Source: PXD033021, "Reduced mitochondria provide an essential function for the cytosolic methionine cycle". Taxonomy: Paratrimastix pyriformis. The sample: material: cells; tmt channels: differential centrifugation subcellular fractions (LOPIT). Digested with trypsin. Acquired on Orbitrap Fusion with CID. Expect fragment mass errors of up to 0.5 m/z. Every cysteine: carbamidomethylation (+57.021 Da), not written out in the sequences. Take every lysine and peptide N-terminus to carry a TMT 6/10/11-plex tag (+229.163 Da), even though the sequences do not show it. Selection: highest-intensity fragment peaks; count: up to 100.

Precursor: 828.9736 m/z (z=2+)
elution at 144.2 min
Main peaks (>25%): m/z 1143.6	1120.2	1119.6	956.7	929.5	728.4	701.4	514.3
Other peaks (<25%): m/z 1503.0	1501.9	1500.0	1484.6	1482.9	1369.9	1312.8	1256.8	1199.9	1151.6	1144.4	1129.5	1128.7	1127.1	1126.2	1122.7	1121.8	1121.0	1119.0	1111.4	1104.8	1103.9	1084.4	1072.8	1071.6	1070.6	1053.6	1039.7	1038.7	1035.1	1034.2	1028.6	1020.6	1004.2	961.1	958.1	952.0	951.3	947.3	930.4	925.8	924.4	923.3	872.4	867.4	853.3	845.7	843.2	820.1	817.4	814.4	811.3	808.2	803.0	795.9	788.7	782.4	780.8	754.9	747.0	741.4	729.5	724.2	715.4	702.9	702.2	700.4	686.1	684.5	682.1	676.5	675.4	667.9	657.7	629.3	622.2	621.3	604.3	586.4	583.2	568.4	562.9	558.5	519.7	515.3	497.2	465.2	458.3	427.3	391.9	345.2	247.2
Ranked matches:
#1 DLQDIDVDLLIR, probability 99%
PTMs: only the fixed ones | Molecular formula: C70[13C]4H126N17[15N]O24 | Calculated mass: 1655.9297 Da | Intensity explained: 44% | Backbone bonds with an ion: 11 of 11 | Organism: Paratrimastix pyriformis | Observed mass: 1655.933 Da | Order taken from the database: none
Peak annotations: b1 at 345.2, b2 at 458.3, y4 at 514.3, y4 iso1 at 515.3, a3 at 558.5, b3-H2O at 568.4, b3 at 586.4, b4-NH3 at 684.5, b4 at 701.4, y6 at 728.4, y6 iso1 at 729.5, b5 at 814.4, prec-H2O++ at 820.1, b6 at 929.5, b6 iso1 at 930.4, y8 at 956.7, b7 at 1028.6, y9-H2O at 1053.6, y9 at 1071.6, y9 iso1 at 1072.8, b8 at 1143.6, y10 at 1199.9, b9 at 1256.8, y11 at 1312.8, b10 at 1369.9, b11 at 1482.9